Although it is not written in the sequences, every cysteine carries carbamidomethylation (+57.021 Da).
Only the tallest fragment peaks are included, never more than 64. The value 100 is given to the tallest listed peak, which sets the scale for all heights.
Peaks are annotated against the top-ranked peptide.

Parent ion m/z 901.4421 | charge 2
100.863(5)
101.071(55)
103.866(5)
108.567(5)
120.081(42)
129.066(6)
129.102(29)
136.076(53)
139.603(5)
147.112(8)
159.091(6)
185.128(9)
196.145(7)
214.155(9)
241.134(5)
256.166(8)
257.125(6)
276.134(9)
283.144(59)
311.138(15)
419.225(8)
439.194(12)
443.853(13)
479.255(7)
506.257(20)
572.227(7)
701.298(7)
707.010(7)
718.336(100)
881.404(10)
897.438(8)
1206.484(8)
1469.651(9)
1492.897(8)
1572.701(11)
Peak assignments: 147.112 -> y1 +K, 419.225 -> y4 +SGQ, 506.257 -> y5 +S, 718.336 -> y7 +PD, 881.404 -> y8 +Y, 311.138 -> b2 +YF, 439.194 -> b3 +Q, 129.102 -> y1-H2O, 283.144 -> a2, 185.128 -> internal-IA, 256.166 -> internal-IAA, 257.125 -> internal-AAN, 276.134 -> internal-FQ, 572.227 -> internal-PDSSGQ, 101.071 -> immonium Q, 120.081 -> immonium F, 136.076 -> immonium Y
Top hit: YFQIAANLYPDSSGQK (confidence 0.90)
Modified residues: none | Molecular formula: C82H120N20O26 | Precursor error: +0.8 ppm

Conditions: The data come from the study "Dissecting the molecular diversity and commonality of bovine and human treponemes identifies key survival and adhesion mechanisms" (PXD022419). Conditions of this sample: material: cell pellet. Cleaved with trypsin. Instrument: Q Exactive.